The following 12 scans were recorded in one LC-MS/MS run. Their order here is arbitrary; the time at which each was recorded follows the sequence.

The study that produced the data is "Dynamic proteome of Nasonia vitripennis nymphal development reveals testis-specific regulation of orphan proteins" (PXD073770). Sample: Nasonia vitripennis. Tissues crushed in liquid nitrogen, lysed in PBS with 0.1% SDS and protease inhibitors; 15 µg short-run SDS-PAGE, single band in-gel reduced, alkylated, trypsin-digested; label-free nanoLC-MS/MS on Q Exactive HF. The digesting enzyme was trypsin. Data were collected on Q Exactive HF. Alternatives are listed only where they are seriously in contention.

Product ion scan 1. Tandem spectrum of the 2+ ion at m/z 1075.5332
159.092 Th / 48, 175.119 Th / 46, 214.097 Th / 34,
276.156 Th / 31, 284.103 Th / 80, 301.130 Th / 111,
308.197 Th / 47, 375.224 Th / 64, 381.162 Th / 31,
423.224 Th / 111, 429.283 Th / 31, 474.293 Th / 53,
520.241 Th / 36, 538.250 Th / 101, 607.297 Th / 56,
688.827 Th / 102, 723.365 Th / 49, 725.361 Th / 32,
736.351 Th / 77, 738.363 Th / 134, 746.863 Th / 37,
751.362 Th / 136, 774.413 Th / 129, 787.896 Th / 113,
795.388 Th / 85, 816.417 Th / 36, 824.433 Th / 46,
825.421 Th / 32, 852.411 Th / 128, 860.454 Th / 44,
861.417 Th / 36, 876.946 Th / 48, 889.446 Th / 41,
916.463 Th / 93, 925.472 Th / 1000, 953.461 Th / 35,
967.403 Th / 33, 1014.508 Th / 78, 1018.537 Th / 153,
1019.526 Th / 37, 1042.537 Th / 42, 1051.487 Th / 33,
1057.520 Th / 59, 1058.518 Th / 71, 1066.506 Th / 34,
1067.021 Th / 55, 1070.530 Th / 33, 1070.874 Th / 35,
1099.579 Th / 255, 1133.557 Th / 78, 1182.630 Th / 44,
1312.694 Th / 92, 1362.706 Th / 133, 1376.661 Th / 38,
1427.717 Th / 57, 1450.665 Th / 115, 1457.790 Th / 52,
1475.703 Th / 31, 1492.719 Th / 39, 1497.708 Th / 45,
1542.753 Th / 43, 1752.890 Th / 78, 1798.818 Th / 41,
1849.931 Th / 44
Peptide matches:
1) WNPPLDDGGVPIDHYVVEK (99%)
Peaks accounted for:
- y17++, 925.472
- y9, 1099.579
- y6, 774.413
- b2, 301.130
- PPLD internal, 423.224
- PPLDD internal, 538.250
- y17-H2O++, 916.463
- y12, 1312.694
- b2-NH3, 284.103
- y16, 1752.890
- y3, 375.224
- y13, 1427.717
- parent-NH3++, 1067.021
- y4, 474.293
- y16++, 876.946
- W immonium, 159.092
- PPL internal, 308.197
- y17, 1849.931
- y14, 1542.753
- y7, 889.446
- b13, 1376.661
- b10, 1051.487
- PIDHYV internal, 725.361
- b3-NH3, 381.162
- y2, 276.156
RT: 70.5 min

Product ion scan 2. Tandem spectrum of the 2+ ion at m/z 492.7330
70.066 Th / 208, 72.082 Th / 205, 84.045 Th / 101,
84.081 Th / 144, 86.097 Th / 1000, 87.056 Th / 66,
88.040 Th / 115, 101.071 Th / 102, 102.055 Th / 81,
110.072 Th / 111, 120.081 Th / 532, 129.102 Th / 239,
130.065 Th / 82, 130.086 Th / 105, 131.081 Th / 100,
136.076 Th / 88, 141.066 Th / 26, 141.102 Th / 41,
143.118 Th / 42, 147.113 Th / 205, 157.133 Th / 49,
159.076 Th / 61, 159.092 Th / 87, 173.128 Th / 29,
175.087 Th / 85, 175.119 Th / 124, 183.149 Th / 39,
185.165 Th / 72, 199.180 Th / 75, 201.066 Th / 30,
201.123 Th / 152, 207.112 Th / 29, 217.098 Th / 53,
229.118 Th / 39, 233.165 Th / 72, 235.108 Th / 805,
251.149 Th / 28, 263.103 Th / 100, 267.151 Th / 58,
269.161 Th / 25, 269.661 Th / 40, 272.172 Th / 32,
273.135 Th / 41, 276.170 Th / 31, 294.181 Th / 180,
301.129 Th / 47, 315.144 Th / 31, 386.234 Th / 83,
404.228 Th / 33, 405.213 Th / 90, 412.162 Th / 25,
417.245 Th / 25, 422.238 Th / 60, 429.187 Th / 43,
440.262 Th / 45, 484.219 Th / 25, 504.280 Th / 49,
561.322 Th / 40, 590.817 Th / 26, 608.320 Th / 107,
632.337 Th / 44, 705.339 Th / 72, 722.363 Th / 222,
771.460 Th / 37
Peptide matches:
1) DFNWQFK (99%)
Peaks accounted for:
- a2, 235.108
- F immonium, 120.081
- y1-H2O, 129.102
- y5, 722.363
- y1, 147.113
- y2, 294.181
- K-NH3 immonium, 84.081
- a1, 88.040
- y4, 608.320
- y1-NH3, 130.086
- Q immonium, 101.071
- Q-NH3 immonium, 84.045
- b2, 263.103
- y3-NH3, 405.213
- W immonium, 159.092
- y5-NH3, 705.339
- N immonium, 87.056
- y3, 422.238
- NWQ internal, 429.187
- y3-H2O, 404.228
- y2-H2O, 276.170
- parent-NH3++, 484.219
RT: 70.6 min

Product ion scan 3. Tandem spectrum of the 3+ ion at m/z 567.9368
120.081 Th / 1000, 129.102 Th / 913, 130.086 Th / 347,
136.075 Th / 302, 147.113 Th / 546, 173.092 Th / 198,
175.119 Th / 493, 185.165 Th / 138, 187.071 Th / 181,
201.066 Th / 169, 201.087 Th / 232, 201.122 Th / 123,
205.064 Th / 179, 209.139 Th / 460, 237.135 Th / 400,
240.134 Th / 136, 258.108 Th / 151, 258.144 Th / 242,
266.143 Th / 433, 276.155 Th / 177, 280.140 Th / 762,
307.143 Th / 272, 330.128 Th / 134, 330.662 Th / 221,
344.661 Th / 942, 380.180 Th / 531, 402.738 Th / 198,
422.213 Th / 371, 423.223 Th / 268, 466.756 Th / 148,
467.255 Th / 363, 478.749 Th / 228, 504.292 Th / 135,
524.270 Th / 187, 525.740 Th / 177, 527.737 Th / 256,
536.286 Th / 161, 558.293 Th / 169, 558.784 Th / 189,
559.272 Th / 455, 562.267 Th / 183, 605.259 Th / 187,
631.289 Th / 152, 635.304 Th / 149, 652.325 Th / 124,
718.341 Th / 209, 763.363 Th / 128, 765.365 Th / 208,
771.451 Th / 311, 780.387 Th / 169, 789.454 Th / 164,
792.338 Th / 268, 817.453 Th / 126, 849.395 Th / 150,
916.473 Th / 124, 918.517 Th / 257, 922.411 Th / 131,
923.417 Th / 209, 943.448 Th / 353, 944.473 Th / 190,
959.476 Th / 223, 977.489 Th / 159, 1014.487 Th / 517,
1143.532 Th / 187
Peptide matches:
1) HVANHEAYQQTFEK (99%)
Peaks accounted for:
- F immonium, 120.081
- b6++, 344.661
- y1-H2O, 129.102
- b5++, 280.140
- y1, 147.113
- b7++, 380.180
- y8, 1014.487
- a2, 209.139
- b5, 559.272
- b2, 237.135
- b4, 422.213
- y7, 943.448
- y1-NH3, 130.086
- Y immonium, 136.075
- y3, 423.223
- y2-H2O, 258.144
- EA internal, 201.087
- EA-CO internal, 173.092
- y9, 1143.532
- y4, 524.270
- b9++, 525.740
- y2, 276.155
- y6, 780.387
- b11-H2O++, 631.289
- y5-NH3, 635.304
- b8, 922.411
- y6-NH3, 763.363
- y5, 652.325
RT: 18.9 min

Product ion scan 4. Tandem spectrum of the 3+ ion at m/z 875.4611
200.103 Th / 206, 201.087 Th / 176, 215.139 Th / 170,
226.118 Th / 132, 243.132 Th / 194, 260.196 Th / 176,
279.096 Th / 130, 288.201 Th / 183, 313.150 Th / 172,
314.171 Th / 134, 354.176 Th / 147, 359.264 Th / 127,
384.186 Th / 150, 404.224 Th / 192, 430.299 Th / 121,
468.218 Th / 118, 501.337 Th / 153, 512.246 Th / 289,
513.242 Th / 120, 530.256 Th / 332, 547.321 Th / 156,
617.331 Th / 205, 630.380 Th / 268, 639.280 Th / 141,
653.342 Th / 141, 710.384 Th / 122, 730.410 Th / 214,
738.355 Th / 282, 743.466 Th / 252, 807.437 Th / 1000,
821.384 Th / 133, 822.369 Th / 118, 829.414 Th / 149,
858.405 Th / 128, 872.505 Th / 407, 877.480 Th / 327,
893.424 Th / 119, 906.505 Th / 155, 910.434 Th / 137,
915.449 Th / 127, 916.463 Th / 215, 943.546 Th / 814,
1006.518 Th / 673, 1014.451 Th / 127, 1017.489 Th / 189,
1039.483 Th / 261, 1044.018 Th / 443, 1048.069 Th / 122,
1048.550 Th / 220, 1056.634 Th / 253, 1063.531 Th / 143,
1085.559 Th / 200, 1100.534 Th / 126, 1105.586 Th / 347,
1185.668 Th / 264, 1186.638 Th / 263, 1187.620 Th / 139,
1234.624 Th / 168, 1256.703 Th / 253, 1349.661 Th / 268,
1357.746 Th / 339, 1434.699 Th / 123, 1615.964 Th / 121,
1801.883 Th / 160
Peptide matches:
1) AQSATAPQQNGNVTAEIAELEAAVLK (90%)
Peaks accounted for:
- y9, 943.546
- y8, 872.505
- y13, 1357.746
- b6, 530.256
- b6-H2O, 512.246
- y6, 630.380
- y11, 1185.668
- y12, 1256.703
- y10, 1056.634
- y7, 743.466
- b2, 200.103
- y2, 260.196
- y5, 501.337
- PQQ internal, 354.176
- PQQNGN internal, 639.280
- AEI internal, 314.171
- y3, 359.264
- y4, 430.299
- PQQN internal, 468.218
RT: 86.6 min

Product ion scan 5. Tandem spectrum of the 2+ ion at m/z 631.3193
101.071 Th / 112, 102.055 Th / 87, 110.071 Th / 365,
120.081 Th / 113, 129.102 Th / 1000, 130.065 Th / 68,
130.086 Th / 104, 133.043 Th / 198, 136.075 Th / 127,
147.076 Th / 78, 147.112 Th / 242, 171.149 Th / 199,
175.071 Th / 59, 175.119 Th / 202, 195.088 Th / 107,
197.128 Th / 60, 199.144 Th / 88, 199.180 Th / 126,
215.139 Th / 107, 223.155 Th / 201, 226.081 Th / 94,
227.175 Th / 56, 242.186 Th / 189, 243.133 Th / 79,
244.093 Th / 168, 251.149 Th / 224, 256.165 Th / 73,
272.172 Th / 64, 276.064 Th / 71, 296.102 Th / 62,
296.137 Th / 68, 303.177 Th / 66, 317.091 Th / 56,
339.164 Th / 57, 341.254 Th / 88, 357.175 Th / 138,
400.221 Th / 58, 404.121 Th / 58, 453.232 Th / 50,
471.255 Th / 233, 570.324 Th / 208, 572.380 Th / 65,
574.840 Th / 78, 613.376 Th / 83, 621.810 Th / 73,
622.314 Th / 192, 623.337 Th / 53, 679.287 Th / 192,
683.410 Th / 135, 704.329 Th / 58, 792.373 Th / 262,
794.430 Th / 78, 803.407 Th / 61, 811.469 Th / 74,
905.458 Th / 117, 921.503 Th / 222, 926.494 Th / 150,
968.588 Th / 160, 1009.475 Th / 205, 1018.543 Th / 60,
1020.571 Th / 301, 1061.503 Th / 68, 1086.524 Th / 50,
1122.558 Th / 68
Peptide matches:
1) QDIILSNSEDK (99%)
Peaks accounted for:
- y1-H2O, 129.102
- y7, 792.373
- y1, 147.112
- parent-H2O++, 622.314
- y6, 679.287
- b2, 244.093
- b3, 357.175
- y8, 905.458
- a1, 101.071
- y1-NH3, 130.086
- b2-H2O, 226.081
- E immonium, 102.055
- y9, 1018.543
- b3-H2O, 339.164
- y8++, 453.232
Likely also present: LKVSFDSPIKK [z=2] - b2 242.186, b3 341.254, y5 572.380, y8 921.503, y9 1020.571
RT: 36.7 min

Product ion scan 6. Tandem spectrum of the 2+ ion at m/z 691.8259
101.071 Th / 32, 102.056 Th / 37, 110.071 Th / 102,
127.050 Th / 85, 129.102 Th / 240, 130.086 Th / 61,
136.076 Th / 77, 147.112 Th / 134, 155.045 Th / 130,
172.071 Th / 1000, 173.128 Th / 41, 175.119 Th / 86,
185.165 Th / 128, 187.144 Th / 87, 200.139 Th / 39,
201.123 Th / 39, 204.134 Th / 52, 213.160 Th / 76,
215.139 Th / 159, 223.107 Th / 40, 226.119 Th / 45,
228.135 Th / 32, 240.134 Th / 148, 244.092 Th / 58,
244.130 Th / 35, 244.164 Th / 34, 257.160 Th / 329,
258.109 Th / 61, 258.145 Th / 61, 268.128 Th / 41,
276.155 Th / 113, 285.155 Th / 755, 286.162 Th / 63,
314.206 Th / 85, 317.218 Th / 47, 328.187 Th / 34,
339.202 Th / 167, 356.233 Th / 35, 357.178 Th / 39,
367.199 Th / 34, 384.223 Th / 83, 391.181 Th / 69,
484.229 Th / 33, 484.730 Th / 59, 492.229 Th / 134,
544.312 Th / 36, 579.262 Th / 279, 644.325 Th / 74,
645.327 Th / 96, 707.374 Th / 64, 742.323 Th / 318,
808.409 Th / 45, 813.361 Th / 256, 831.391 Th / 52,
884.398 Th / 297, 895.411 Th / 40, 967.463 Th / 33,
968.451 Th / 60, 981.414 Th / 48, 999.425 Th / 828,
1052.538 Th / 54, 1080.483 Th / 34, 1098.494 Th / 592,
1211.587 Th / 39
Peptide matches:
1) GNIVDAAYSTDEK (99%)
Peaks accounted for:
- b2, 172.071
- y9, 999.425
- b3, 285.155
- y10, 1098.494
- a3, 257.160
- y6, 742.323
- y8, 884.398
- y5, 579.262
- y7, 813.361
- y1-H2O, 129.102
- y4, 492.229
- y1, 147.112
- b2-NH3, 155.045
- IV-CO internal, 185.165
- y2, 276.155
- b4, 384.223
- Y immonium, 136.076
- IV internal, 213.160
- y3, 391.181
- y2-H2O, 258.145
- DAA internal, 258.109
- y1-NH3, 130.086
- y9-H2O, 981.414
- b3-NH3, 268.128
- NI-CO internal, 200.139
- VDAA internal, 357.178
- y11, 1211.587
- E immonium, 102.056
- IVD internal, 328.187
- y10-H2O, 1080.483
- b4-NH3, 367.199
- NI internal, 228.135
RT: 40.2 min

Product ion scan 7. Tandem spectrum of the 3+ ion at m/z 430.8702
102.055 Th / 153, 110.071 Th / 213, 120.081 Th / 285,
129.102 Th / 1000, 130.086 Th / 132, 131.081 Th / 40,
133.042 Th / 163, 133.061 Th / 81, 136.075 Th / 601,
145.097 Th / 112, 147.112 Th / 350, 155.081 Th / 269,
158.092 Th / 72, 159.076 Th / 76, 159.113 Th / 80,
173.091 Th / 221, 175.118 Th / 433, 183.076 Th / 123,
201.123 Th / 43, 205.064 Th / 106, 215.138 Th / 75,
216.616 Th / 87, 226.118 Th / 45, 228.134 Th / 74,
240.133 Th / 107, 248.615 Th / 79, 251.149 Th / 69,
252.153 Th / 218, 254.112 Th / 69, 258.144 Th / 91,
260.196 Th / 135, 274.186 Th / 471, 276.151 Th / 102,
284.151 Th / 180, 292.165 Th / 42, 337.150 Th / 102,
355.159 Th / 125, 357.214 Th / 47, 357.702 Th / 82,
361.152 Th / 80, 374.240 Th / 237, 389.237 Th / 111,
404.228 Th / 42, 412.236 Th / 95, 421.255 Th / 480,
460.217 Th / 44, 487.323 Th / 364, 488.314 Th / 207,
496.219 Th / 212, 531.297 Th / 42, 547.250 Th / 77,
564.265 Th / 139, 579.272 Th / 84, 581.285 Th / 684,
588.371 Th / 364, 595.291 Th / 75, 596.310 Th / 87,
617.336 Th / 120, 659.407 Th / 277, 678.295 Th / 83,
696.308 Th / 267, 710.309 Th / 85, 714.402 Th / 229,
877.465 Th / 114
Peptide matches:
1) YKGM(+15.99)VDC(+57.02)FVR (99%)
Peaks accounted for:
- y4, 581.285
- Y immonium, 136.075
- y3, 421.255
- y2, 274.186
- y1, 175.118
- F immonium, 120.081
- y5, 696.308
- b4, 496.219
- C(cam) immonium, 133.042
- y9++, 564.265
- b6, 710.309
- y5-H2O, 678.295
- b4++, 248.615
- b5, 595.291
- y1-NH3, 158.092
- y3-NH3, 404.228
- b2, 292.165
Likely also present: TGEKYPEVLEK [z=3] - y1 147.112, b2 159.076, y3 389.237, b5 579.272, y6 714.402, y7 877.465
RT: 30.7 min

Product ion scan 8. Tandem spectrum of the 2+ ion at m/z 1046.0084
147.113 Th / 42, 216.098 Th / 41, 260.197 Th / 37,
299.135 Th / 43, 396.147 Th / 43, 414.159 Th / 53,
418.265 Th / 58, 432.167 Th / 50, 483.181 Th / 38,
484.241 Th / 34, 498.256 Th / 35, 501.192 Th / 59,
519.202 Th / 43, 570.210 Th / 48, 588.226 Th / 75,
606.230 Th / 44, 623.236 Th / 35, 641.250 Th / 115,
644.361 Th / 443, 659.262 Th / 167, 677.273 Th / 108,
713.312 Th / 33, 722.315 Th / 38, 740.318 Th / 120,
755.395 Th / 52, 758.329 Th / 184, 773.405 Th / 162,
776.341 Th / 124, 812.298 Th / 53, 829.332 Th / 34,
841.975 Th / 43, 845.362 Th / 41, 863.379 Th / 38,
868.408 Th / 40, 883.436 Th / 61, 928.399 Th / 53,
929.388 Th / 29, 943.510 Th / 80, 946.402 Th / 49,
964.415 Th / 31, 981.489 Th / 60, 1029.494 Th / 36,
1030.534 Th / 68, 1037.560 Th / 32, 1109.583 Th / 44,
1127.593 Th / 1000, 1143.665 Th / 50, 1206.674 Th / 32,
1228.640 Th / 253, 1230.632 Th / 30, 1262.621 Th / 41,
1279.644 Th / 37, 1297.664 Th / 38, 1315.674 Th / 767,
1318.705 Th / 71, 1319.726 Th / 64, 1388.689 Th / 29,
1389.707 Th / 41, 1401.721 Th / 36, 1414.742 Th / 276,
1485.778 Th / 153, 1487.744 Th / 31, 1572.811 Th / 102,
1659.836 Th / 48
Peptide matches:
1) GGTTDSSAVSTPSGIEPESAIK (99%)
Peaks accounted for:
- y11, 1127.593
- y13, 1315.674
- y6, 644.361
- y14, 1414.742
- y12, 1228.640
- b9-H2O, 758.329
- b8-H2O, 659.262
- y7, 773.405
- y15, 1485.778
- b9, 776.341
- b8, 677.273
- y16, 1572.811
- y9, 943.510
- b7-H2O, 588.226
- y10, 1030.534
- b6-H2O, 501.192
- y4, 418.265
- b5-H2O, 414.159
- y7-H2O, 755.395
- b5, 432.167
- b11-H2O, 946.402
- y17, 1659.836
- y11-H2O, 1109.583
- b7, 606.230
- b6, 519.202
- b4-H2O, 299.135
- y1, 147.113
- b3, 216.098
- b10-H2O, 845.362
- y13-H2O, 1297.664
- b10, 863.379
- y2, 260.197
- PESAI internal, 498.256
- PSGIE internal, 484.241
- b11, 964.415
RT: 49.7 min

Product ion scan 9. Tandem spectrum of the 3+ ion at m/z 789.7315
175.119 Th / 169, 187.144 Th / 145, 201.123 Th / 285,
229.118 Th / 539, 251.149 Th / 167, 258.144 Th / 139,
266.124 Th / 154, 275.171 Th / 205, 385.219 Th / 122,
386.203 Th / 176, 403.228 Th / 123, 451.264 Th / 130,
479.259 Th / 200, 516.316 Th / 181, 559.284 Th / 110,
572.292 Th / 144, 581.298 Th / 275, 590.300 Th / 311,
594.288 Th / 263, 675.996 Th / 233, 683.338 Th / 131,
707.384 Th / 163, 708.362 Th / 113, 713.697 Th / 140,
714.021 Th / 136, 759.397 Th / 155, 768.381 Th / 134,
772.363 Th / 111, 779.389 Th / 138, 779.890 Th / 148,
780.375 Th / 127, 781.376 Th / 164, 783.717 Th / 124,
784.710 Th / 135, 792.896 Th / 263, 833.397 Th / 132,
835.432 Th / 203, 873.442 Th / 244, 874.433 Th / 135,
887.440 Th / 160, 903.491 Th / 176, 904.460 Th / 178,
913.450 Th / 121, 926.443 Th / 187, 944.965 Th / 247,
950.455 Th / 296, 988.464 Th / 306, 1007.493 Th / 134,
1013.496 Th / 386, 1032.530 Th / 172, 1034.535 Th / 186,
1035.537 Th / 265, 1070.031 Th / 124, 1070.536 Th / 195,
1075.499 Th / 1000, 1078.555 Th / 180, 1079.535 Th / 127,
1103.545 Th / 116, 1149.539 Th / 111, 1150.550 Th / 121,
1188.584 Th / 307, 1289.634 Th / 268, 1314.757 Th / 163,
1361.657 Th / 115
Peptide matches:
1) VEIHDLQDKTISDNNELQQK (99%)
Peaks accounted for:
- y9, 1075.499
- b2, 229.118
- y17++, 1013.496
- b10++, 590.300
- y10, 1188.584
- y8, 988.464
- b8, 950.455
- a2, 201.123
- b10-H2O++, 581.298
- y11, 1289.634
- b5, 594.288
- y16++, 944.965
- y7, 873.442
- y17+++, 675.996
- y2, 275.171
- b7, 835.432
- b4, 479.259
- y18++ 13C, 1070.536
- b16++, 926.443
- y4, 516.316
- b9, 1078.555
- y3-NH3, 386.203
- IH internal, 251.149
- b6, 707.384
- y15++, 887.440
- y6, 759.397
- y18+++, 713.697
- y2-NH3, 258.144
- a4, 451.264
- y18++, 1070.031
- parent-H2O+++, 783.717
- y3, 403.228
- y3-H2O, 385.219
RT: 41.1 min

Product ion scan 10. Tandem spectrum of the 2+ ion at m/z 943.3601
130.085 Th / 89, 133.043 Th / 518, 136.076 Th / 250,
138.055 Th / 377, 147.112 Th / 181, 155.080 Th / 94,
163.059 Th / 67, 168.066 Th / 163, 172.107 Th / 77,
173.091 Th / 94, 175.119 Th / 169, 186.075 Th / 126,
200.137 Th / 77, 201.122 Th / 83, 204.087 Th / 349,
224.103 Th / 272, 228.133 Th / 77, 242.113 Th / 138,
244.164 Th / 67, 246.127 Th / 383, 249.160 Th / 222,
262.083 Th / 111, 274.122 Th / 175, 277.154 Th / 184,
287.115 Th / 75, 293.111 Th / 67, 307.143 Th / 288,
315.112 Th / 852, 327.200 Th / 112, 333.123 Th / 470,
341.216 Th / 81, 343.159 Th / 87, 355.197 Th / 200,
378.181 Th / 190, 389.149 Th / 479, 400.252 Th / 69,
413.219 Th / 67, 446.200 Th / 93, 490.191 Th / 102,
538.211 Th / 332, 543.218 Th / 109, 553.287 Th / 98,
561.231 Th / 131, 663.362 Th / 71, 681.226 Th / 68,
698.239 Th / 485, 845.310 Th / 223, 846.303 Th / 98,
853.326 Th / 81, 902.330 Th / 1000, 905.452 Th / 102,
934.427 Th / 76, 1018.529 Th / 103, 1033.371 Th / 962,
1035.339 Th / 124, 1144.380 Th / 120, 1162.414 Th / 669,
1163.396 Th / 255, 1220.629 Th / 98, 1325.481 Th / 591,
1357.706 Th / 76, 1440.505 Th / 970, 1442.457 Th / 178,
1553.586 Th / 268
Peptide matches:
1) ATC(+57.02)IDYEMGFC(+57.02)C(+57.02)AC(+57.02)K (99%)
Peaks accounted for:
- y7, 902.330
- y11, 1440.505
- y8, 1033.371
- b3-H2O, 315.112
- y9, 1162.414
- y10, 1325.481
- C(cam) immonium, 133.043
- y5, 698.239
- C(+57.02)ID internal, 389.149
- b3, 333.123
- C(+57.02)I-CO internal, 246.127
- y4, 538.211
- y2, 307.143
- y12, 1553.586
- Y immonium, 136.076
- y6, 845.310
- y3, 378.181
- y1, 147.112
- C(+57.02)I internal, 274.122
- b5, 561.231
- TC(+57.02) internal, 262.083
- b5-H2O, 543.218
- b2-H2O, 155.080
- b2, 173.091
- y1-NH3, 130.085
- YE internal, 293.111
RT: 61.3 min

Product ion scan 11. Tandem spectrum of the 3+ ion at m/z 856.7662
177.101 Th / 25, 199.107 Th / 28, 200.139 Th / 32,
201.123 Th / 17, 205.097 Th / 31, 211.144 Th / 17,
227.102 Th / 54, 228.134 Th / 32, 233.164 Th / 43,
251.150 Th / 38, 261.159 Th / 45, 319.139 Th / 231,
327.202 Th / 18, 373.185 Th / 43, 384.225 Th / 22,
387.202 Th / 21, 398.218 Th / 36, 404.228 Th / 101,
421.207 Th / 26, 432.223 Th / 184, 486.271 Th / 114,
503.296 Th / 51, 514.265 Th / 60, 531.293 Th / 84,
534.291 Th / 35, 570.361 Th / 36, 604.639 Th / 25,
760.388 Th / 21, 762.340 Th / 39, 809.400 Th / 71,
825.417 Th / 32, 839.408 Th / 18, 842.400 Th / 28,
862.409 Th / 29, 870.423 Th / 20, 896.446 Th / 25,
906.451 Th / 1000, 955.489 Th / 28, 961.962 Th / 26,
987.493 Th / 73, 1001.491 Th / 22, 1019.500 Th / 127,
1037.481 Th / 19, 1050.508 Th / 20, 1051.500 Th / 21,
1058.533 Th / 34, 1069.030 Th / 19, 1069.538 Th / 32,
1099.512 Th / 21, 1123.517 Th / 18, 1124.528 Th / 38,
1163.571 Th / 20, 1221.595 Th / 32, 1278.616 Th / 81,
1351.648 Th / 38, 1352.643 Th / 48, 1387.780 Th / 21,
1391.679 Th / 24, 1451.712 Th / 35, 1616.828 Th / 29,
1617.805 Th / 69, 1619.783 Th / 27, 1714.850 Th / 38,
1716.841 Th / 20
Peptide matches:
1) GFNLVPEPPPEIGYAPKPEEMTR (99%)
Peaks accounted for:
- y16++, 906.451
- b3, 319.139
- b4, 432.223
- y18++, 1019.500
- a4, 404.228
- b5, 531.293
- y11, 1278.616
- y8, 987.493
- y14++, 809.400
- y14, 1617.805
- b5-NH3, 514.265
- PE internal, 227.102
- a5, 503.296
- y6, 762.340
- y15, 1714.850
- PPPEI internal, 534.291
- y9, 1058.533
- y19++ 13C, 1069.538
- NL-CO internal, 200.139
- y10, 1221.595
- NL internal, 228.134
- b2, 205.097
- PE-CO internal, 199.107
- y17-H2O++, 961.962
- PEPP internal, 421.207
- a2, 177.101
- y12, 1391.679
- y19++, 1069.030
- NLV internal, 327.202
RT: 76.4 min

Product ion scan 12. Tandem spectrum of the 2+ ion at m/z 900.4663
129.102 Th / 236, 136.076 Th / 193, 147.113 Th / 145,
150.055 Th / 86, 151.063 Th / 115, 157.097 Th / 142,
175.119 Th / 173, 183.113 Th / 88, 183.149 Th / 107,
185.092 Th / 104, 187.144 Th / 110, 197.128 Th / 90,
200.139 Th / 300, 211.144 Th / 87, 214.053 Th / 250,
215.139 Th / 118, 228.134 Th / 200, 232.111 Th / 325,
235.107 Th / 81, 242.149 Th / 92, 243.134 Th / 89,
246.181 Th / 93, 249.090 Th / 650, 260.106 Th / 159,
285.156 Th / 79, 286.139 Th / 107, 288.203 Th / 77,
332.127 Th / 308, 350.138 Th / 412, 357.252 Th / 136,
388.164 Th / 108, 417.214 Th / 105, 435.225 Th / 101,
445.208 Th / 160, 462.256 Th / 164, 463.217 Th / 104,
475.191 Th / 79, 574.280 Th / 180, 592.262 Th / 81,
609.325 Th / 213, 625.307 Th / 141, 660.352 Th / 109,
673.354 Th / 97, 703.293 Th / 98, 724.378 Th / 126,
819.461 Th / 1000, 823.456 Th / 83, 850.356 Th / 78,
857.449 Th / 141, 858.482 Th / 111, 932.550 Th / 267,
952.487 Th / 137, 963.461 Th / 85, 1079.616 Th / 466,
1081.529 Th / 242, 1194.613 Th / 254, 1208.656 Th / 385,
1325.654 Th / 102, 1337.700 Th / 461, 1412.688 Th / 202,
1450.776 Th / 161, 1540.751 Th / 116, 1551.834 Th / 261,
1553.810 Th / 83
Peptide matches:
1) TM(+15.99)TLEEFLPIFSEVK (90%)
Peaks accounted for:
- y7, 819.461
- b2, 249.090
- y9, 1079.616
- y11, 1337.700
- b3, 350.138
- y10, 1208.656
- b3-H2O, 332.127
- y8, 932.550
- y13, 1551.834
- y1-H2O, 129.102
- y5, 609.325
- y4, 462.256
- y12, 1450.776
- b4-H2O, 445.208
- y1, 147.113
- TL internal, 215.139
- TL-CO internal, 187.144
- y11-H2O++, 660.352
- LP-CO internal, 183.149
- b3-CH4SO, 286.139
- FSEV internal, 463.217
- b2-CH4SO, 185.092
- b6-H2O, 703.293
- PIFSEV internal, 673.354
- y2, 246.181
- TL-H2O internal, 197.128
- LE internal, 243.134
- LP internal, 211.144
- b5, 592.262
- FS internal, 235.107
RT: 87.0 min